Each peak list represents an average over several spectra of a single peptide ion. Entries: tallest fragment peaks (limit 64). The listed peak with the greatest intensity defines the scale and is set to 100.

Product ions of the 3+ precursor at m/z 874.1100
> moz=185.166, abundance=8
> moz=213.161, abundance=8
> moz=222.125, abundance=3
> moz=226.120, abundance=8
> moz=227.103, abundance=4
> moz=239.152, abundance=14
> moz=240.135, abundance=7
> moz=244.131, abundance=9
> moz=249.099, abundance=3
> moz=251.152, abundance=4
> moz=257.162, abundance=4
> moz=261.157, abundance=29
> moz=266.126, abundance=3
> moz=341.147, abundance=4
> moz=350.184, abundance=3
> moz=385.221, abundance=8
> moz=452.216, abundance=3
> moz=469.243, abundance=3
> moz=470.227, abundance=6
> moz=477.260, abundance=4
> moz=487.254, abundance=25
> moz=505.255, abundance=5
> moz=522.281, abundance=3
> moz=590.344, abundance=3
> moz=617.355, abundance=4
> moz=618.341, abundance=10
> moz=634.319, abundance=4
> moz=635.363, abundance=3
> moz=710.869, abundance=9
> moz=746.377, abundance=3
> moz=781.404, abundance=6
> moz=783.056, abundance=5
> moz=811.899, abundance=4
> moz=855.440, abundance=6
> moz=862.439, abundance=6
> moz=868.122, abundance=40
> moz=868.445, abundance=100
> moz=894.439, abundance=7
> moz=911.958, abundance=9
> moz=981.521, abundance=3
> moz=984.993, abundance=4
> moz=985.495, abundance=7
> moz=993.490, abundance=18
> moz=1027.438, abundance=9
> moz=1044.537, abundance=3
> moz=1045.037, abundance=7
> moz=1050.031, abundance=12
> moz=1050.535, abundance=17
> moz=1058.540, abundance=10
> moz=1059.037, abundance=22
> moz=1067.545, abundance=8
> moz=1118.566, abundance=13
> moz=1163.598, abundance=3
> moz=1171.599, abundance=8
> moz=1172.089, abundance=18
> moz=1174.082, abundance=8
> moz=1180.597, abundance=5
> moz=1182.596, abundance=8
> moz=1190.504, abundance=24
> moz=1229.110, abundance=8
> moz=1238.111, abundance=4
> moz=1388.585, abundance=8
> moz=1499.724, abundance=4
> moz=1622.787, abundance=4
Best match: QKQHLYSISDEQLRPYFPENK
Probability: 0.99
Could also be: none in contention
Calculated mass: 2619.3082 Da; Intensity explained: 74%; Order not shown by the fragments: Q1-K2, S9-D10, E11-L13, P15-Y16, P18-E19, N20-K21
Peak labels: 868.445 y14++; 261.157 y2; 487.254 y4; 1059.037 b17-NH3++; 993.490 y16++; 1172.089 b19-NH3++; 1050.535 y8; 239.152 b2-H2O; 1118.566 y18++; 1050.031 y17++; 1058.540 b17-H2O++; 618.341 b5-NH3; 710.869 y11++; 911.958 y15++; 244.131 y4++; 385.221 b3; 1067.545 b17++; 1182.596 y19++; 1174.082 y19-NH3++; 1171.599 b19-H2O++; 1229.110 b20-NH3++; 894.439 y7; 240.135 b2-NH3; 985.495 b16-NH3++; 470.227 y4-NH3; 781.404 b6-NH3; 855.440 b14-NH3++; 505.255 b4-NH3; 1180.597 b19++; 341.147 internal PEN; 227.103 internal PE; 251.152 internal HL; 617.355 b5-H2O; 811.899 y13++; 634.319 y5; 257.162 b2; 1622.787 y13; 635.363 b5; 266.126 internal QH; 981.521 b8-NH3; 522.281 b4; 469.243 y4-H2O

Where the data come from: Sample: Escherichia coli. MS2 fragmentation method: HCD.